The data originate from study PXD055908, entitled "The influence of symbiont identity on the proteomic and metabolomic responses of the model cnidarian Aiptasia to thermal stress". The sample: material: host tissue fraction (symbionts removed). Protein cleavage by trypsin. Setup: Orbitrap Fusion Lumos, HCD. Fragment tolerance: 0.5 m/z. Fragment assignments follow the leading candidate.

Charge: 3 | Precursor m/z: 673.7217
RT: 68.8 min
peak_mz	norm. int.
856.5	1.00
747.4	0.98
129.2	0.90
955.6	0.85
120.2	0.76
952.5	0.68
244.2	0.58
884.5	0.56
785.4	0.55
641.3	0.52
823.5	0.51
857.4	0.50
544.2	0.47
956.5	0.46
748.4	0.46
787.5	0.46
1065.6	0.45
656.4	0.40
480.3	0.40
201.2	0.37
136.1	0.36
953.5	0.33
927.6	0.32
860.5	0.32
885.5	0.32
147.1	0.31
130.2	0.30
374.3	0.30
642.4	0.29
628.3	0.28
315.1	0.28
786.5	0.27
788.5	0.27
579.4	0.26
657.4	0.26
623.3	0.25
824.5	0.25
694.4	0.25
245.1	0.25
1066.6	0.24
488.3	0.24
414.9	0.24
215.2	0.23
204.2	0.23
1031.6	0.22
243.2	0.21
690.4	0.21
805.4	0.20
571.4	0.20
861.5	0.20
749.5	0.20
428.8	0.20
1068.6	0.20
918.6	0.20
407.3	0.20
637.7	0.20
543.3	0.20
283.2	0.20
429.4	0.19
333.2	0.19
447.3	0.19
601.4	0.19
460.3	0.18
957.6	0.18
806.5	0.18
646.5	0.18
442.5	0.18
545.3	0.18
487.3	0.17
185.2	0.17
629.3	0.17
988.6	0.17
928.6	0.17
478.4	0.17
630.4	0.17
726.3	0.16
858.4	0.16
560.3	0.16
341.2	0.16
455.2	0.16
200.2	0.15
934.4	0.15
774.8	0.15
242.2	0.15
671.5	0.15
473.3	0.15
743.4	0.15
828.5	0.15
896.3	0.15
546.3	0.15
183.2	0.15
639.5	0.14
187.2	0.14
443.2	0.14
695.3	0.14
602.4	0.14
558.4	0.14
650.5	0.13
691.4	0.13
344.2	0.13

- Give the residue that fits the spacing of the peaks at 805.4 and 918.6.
  gap=113.2; residue=leucine or isoleucine (L/I); residue mass=113.1

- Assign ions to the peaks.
  y7	747.4
y1-H2O	129.2
immonium F	120.2
y17++	952.5
y7 13C	748.4
a2	201.2
y8	860.5
y1	147.1
b9	1031.6
b7	805.4
b5	571.4
y8 13C	861.5
b8	918.6
y3	407.3
y9	988.6
y2-H2O	242.2
y16++	896.3
y6	650.5
b3	344.2

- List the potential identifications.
  DLDKVSFLLKLPGADFIK - 99%

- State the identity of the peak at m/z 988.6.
  At m/z 988.6: y9, corresponding to the last 9 residues (KLPGADFIK), charge 1+.

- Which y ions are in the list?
  y1, y3, y6, y7, y8, y9, y16 and y17.

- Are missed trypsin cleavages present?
  2, C-terminal to K4 and K10.

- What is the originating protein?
  Myosin heavy chain (A0A913XA98), residues 373 to 390; the same sequence is also encoded elsewhere (other genes: 1).